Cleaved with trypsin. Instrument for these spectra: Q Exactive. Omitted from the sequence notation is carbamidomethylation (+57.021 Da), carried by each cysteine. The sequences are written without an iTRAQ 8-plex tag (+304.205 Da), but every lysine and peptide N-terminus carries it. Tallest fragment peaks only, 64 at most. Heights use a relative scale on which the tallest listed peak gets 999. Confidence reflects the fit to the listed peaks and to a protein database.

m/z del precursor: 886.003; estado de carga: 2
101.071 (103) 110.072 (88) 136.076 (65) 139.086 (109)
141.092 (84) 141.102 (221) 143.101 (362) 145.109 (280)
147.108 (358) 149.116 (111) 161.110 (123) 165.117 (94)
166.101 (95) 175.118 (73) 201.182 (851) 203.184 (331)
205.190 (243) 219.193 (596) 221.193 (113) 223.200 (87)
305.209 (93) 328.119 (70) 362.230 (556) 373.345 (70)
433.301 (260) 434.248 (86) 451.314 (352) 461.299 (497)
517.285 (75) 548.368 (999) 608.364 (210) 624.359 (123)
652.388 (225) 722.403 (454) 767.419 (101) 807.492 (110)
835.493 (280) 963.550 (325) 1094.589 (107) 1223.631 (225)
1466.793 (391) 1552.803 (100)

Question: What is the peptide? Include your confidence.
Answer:
1) GVFNIQMEPK (prob. 99%)

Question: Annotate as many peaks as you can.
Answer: Q immonium (101.07); tag ion (305.21); b1 (362.23); a2 (433.30); y1 (451.31); b2 (461.30); y2 (548.37); b3 (608.36); b4 (722.40); a5 (807.49); b5 (835.49); b6 (963.55); b7 (1094.59); b8 (1223.63)

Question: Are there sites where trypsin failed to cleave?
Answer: No site was missed.

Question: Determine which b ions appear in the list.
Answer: b1, b2, b3, b4, b5, b6, b7 and b8.

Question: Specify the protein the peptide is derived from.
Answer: Eukaryotic translation initiation factor 2 subunit 1 (X2J253), residues 267 to 276.

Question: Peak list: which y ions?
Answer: y1 and y2.